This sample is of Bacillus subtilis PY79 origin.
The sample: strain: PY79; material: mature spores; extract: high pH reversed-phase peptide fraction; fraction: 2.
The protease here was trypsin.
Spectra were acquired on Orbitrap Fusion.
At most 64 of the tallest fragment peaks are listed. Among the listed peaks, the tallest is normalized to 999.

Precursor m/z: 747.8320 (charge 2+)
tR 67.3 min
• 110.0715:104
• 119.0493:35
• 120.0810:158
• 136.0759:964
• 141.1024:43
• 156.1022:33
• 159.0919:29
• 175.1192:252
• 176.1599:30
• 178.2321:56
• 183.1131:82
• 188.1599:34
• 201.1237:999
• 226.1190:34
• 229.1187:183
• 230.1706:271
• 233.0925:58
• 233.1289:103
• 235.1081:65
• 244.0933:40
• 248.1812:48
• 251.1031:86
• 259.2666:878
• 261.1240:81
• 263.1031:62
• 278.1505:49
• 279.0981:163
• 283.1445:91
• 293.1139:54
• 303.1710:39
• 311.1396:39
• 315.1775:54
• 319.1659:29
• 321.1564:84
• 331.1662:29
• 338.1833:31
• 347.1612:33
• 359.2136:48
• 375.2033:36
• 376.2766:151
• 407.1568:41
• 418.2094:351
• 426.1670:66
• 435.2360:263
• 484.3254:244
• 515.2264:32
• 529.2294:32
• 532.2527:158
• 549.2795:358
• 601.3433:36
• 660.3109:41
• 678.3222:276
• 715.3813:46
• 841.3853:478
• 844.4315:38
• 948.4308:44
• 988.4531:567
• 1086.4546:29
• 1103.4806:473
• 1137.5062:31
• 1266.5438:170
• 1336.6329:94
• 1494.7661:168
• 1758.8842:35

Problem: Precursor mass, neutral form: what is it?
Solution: Mass (neutral) 1493.649 Da, computed as (m/z − 1.00728) × 2.

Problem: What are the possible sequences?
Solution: DLYDFYENPYR
Reliability: almost certain, 99%
Next best: -

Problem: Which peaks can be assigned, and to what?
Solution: 120.0810 = imm F, 136.0759 = imm Y, 175.1192 = y1, 201.1237 = a2, 229.1187 = b2, 233.1289 = int. PY-CO, 235.1081 = int. DF-CO, 244.0933 = int. EN, 251.1031 = int. YD-CO, 261.1240 = int. PY, 263.1031 = int. DF, 279.0981 = int. YD, 283.1445 = int. FY-CO, 293.1139 = int. YE, 311.1396 = int. FY, 321.1564 = y2-NH3, 338.1833 = y2, 407.1568 = int. YEN, 418.2094 = y3-NH3, 426.1670 = int. YDF, 435.2360 = y3, 532.2527 = y4-NH3, 549.2795 = y4, 660.3109 = y5-H2O, 678.3222 = y5, 841.3853 = y6, 988.4531 = y7, 1086.4546 = y8-NH3, 1103.4806 = y8, 1266.5438 = y9

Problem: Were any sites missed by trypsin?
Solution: None present.

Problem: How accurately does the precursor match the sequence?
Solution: theoretical_mz=747.8304; error=+2.1 ppm.

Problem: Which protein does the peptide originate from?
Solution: Protein CotJA (cotJA, Q45536), residues 63 to 73.

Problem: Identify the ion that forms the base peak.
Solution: The peak at m/z 201.1237 belongs to a2, i.e. the first 2 residues (DL), charge 1+, minus CO.